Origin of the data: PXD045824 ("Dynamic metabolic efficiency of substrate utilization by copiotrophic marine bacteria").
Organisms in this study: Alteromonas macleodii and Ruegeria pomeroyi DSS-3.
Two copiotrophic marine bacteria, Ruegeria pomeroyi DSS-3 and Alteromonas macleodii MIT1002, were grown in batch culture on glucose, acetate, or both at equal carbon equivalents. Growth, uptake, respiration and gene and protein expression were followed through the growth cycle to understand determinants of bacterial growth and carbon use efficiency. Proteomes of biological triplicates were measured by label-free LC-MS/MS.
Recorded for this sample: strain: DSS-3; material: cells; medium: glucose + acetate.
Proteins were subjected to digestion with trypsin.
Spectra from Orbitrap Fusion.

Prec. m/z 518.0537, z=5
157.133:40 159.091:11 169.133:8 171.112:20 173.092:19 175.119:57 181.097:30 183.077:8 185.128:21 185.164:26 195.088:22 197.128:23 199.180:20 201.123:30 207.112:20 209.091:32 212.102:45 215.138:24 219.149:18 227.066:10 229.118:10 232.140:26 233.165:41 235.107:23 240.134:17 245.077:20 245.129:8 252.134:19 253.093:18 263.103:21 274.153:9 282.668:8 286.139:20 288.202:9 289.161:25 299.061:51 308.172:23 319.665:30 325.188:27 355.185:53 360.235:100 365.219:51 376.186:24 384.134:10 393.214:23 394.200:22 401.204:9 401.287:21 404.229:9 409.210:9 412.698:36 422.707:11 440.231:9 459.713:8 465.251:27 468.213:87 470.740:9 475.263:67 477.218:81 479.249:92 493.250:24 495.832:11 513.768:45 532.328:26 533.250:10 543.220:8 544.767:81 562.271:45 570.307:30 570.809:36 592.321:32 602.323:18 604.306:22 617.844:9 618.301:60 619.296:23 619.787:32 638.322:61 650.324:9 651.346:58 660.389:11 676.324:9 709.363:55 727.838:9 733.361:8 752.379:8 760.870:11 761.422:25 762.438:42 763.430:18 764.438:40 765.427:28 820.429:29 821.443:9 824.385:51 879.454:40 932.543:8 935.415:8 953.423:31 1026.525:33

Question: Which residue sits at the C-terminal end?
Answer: The residue is arginine (R).

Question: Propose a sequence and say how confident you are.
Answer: IGHGQVIDHMFLDGLEDAYDKGR (99%)

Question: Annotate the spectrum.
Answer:
* 159.091 = y4 3+
* 171.112 = b2
* 175.119 = y1
* 195.088 = internal-GH
* 201.123 = internal-ID-CO
* 207.112 = internal-AY-CO
* 227.066 = internal-ED-H2O
* 229.118 = internal-ID
* 232.140 = y2
* 235.107 = internal-AY
* 245.077 = internal-ED
* 253.093 = internal-DH
* 286.139 = internal-LDG
* 308.172 = b3
* 319.665 = y5 2+
* 355.185 = y6 2+
* 360.235 = y3
* 376.186 = internal-FLD
* 384.134 = internal-DHM
* 412.698 = y7 2+
* 468.213 = y8-H2O 2+
* 470.740 = b9-NH3 2+
* 475.263 = y4
* 477.218 = y8 2+
* 479.249 = b9 2+
* 493.250 = b5
* 544.767 = b10 2+
* 562.271 = y10 2+
* 592.321 = b6
* 618.301 = b11 2+
* 619.787 = y11 2+
* 638.322 = y5
* 676.324 = y12 2+
* 709.363 = y6
* 760.870 = b14 2+
* 820.429 = b8
* 824.385 = y7
* 935.415 = y8-H2O
* 953.423 = y8
Further peaks fit a co-eluting peptide: EAMPNLMTQMLLR, charge 3, m/z 516.60; its peaks: y2 288.202, y3 401.287, y4 532.328, b5 543.220, y5 660.389